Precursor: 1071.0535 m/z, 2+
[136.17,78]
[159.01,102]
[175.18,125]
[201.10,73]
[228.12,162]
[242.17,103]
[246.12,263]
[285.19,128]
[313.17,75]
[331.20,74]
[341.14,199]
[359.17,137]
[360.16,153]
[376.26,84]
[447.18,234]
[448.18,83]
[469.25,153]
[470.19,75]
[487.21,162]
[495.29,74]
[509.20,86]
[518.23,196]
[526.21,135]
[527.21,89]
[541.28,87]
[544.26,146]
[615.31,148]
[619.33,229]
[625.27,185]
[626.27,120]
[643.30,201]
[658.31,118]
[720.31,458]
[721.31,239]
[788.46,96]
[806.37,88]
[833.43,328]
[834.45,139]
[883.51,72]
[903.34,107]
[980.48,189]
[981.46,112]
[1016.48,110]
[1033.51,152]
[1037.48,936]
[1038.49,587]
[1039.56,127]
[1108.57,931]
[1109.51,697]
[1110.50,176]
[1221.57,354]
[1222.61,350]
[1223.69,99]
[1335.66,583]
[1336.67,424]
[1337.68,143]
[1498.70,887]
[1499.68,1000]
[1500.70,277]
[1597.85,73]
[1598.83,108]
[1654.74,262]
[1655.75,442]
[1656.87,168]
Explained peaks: {"136.17": "Y immonium", "159.01": "b2", "175.18": "y1", "228.12": "b3-18", "246.12": "b3", "285.19": "y2-18", "331.20": "a4", "341.14": "b4-18", "359.17": "b4", "360.16": "y3", "447.18": "y4", "448.18": "y4 13C", "469.25": "b5-18", "487.21": "b5", "518.23": "y5", "526.21": "b6-18", "544.26": "b6", "615.31": "a7", "619.33": "y6", "625.27": "b7-18", "643.30": "b7", "720.31": "y7", "721.31": "y7 13C", "788.46": "b8-18", "806.37": "b8", "833.43": "y8", "834.45": "y8 13C", "903.34": "b9-17", "980.48": "y9", "981.46": "y9 13C", "1016.48": "b10-17", "1033.51": "b10", "1037.48": "y10", "1038.49": "y10 13C", "1108.57": "y11", "1109.51": "y11 13C", "1221.57": "y12", "1335.66": "y13", "1336.67": "y13 13C", "1498.70": "y14", "1499.68": "y14 13C", "1597.85": "y15", "1654.74": "y16"}
Assignment: TGSLQGVYNLAGFITTASGQR
Conf.: secure, 99%
Also possible: -
PTMs: none; Precursor error: +0.5 ppm; Matched intensity: 80%; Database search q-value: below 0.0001; Order not shown by the fragments: T1-G2, G19-Q20

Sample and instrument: Digested with trypsin. Peptides were fragmented with HCD and the spectra were recorded on Orbitrap Fusion. Fragments were measured at unit resolution, so match them within 0.5 m/z.